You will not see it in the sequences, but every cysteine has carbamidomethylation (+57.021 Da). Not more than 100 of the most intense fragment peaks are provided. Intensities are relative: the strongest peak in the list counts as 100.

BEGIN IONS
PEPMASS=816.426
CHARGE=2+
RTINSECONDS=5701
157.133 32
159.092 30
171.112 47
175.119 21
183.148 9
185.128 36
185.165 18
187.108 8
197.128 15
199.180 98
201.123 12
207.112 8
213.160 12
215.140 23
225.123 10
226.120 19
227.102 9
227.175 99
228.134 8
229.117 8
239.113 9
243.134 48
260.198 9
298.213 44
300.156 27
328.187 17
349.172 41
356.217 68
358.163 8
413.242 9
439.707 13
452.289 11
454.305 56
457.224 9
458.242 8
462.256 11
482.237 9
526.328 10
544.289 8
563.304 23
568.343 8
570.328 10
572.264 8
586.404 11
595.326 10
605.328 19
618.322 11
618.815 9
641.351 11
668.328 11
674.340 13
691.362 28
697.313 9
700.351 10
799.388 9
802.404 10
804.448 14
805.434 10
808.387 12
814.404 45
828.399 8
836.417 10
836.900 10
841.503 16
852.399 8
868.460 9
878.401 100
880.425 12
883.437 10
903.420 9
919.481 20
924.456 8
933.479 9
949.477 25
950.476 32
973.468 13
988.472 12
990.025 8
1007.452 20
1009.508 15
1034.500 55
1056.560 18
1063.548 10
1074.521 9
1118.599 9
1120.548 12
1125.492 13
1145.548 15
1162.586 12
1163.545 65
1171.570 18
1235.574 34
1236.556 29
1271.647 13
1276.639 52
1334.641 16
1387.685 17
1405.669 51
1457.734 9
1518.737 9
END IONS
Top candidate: ILELEDDIQTISDK
Estimated confidence: strong, 90%
Molecular formula: C70H118N16O28
Share of listed intensity explained: 29%
Bond coverage: 10 of 13
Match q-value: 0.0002
Observed mass: 1630.837 Da
Fragment ions:
199.180,a2
227.175,b2
349.172,y3
356.217,b3
358.163,int LED
462.256,y4
563.304,y5
674.340,y6-NH3
691.362,y6
804.448,y7
828.399,b7
919.481,y8
1034.500,y9
1163.545,y10
1405.669,y12

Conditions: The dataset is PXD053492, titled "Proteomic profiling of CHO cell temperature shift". Source organism: Cricetulus griseus. Experimental condition: strain: CHO-K1 (monoclonal antibody producing); material: cells; medium: SFM-II; treatment: 37 °C (no shift). Proteins were cut into peptides with trypsin. MS/MS on Orbitrap Eclipse, fragmentation by HCD.